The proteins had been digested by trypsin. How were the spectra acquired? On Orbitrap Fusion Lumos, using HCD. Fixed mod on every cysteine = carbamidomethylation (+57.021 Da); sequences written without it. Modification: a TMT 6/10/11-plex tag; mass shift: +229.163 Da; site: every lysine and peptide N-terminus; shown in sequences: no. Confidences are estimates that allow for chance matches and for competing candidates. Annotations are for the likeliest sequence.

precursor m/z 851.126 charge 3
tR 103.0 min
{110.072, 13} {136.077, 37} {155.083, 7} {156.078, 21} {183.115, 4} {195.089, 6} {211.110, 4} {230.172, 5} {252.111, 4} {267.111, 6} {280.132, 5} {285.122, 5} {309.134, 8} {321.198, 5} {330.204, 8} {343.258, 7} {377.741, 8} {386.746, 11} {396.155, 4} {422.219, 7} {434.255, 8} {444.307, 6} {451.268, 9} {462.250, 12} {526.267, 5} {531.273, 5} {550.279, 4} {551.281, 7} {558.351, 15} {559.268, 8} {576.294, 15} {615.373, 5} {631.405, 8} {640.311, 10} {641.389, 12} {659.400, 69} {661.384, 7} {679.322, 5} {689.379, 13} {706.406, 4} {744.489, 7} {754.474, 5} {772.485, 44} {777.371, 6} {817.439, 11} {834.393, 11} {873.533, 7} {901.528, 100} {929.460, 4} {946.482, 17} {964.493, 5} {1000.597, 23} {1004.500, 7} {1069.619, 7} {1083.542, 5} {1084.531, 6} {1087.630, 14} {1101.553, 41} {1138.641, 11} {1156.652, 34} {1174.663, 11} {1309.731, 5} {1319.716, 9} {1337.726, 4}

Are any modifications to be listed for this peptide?
Negative.

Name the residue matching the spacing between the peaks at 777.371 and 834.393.
The observed gap, 57.022, agrees with the residue mass of glycine (G), 57.021.

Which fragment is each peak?
y1 +H (156.078), y2 +E (285.122), y4 +LQ (526.267), y5 +N (640.311), y6 +H (777.371), y7 +G (834.393), y9 +GI (1004.500), y10 +P (1101.553), y10(2+) (551.281), b1 +L (343.258), b2 +T (444.307), b3 +N (558.351), b4 +T (659.400), b5 +I (772.485), b6 +E (901.528), b7 +V (1000.597), b8 +S (1087.630), b9 +S (1174.663), b10 +Y (1337.726), y2-H2O (267.111), y3-NH3 (396.155), y8-H2O (929.460), y10-H2O (1083.542), y10-NH3 (1084.531), b4-H2O (641.389), b5-H2O (754.474), b8-H2O (1069.619), b9-H2O (1156.652), b10-H2O (1319.716), a4 (631.405), a5 (744.489), a6 (873.533), a10 (1309.731), internal PG (155.083), internal GH (195.089), internal HN (252.111), internal GHN (309.134), internal IGHN (422.219), internal PGIGH (462.250), internal PGIGHN (576.294), imm H (110.072), imm Y (136.077), whole tag (230.172)

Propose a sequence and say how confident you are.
{"LTNTIEVSSYIPGIGHNLQEH": "high, 99%"}